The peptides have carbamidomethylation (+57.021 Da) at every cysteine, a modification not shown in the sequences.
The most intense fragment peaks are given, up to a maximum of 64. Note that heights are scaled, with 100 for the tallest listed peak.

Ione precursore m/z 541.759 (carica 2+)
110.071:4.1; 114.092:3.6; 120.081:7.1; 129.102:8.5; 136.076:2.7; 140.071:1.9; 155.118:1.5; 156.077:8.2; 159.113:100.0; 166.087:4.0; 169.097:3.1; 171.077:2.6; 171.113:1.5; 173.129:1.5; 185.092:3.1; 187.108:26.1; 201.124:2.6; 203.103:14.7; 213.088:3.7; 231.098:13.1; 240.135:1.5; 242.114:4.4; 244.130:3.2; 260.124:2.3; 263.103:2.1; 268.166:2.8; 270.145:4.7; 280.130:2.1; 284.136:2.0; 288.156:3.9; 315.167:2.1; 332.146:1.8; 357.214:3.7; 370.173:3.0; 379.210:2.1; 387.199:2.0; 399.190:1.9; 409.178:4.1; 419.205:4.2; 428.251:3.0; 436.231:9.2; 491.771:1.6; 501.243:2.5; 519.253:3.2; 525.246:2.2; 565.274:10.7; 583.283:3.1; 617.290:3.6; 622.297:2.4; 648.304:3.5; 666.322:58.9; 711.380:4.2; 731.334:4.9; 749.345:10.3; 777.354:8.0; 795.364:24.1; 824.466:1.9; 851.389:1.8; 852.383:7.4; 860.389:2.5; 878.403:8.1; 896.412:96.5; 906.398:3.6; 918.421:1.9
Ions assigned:
  166.087 y1 +F
  280.130 y2 +N
  436.231 y3 +R
  565.274 y4 +E
  666.322 y5 +T
  795.364 y6 +E
  896.412 y7 +T
  187.108 b2 +SV
  288.156 b3 +T
  263.103 y2-17
  419.205 y3-17
  777.354 y6-18
  878.403 y7-18
  169.097 b2-18
  270.145 b3-18
  399.190 b4-18
  159.113 a2
  173.129 int(VT-28)
  201.124 int(VT)
  203.103 int(TE-28)
  213.088 int(TE-18)
  231.098 int(TE)
  332.146 int(TET)
  387.199 int(TER)
  501.243 int(TERN)
  120.081 imm. F
First choice: SVTETERNF, confident, 99%
Modified residues: none | Elemental formula: C45H71N13O18 | Calculated monoisotopic mass: 1081.5040 Da | Intensity explained: 76% | Protein match: Lipoprotein (CELE_Y43F8A.2, Q9U2G6) | Protein's organism: Caenorhabditis elegans | Observed mass: 1081.503 Da | Residues whose order the peaks leave open: S1-V2

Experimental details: Biological source: Caenorhabditis elegans. Digest: chymotrypsin.